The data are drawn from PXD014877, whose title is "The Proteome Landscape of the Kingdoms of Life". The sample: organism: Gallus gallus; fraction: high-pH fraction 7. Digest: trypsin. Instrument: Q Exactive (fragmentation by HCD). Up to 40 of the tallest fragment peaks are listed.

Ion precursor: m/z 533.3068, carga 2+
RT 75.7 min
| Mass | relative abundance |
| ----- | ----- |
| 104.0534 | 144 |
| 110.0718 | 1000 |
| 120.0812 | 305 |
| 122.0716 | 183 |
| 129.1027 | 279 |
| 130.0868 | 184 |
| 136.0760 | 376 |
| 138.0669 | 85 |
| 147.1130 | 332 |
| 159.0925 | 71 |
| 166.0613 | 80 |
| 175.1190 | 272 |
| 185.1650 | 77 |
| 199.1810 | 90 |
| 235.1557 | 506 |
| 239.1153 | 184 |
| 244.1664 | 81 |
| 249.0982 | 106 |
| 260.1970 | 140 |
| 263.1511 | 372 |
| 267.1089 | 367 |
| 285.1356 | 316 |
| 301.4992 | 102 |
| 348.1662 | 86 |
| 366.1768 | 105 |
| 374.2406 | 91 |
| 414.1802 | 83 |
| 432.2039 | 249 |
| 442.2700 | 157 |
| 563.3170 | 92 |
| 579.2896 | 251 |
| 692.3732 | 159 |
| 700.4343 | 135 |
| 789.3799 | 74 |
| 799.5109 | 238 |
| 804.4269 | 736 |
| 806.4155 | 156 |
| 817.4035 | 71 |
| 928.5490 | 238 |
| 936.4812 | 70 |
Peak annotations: y1 = 147.1130 | y2 = 260.1970 | y3 = 374.2406 | y4^2+ = 244.1664 | y6 = 700.4343 | y7 = 799.5109 | y8 = 928.5490 | b2 = 267.1089 | b3 = 366.1768 | b5 = 579.2896 | b6 = 692.3732 | b7 = 806.4155 | y1-H2O = 129.1027 | y1-NH3 = 130.0868 | b2-H2O = 249.0982 | b3-H2O = 348.1662 | a2 = 239.1153 | immonium H = 110.0718
Top candidate: HEVVNINLK
Reliability: 99%
Mods: none; Formula: C47H80N14O14; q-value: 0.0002; From protein: Glutathione S-transferase omega (GSTO2, A0A8V0ZJE0)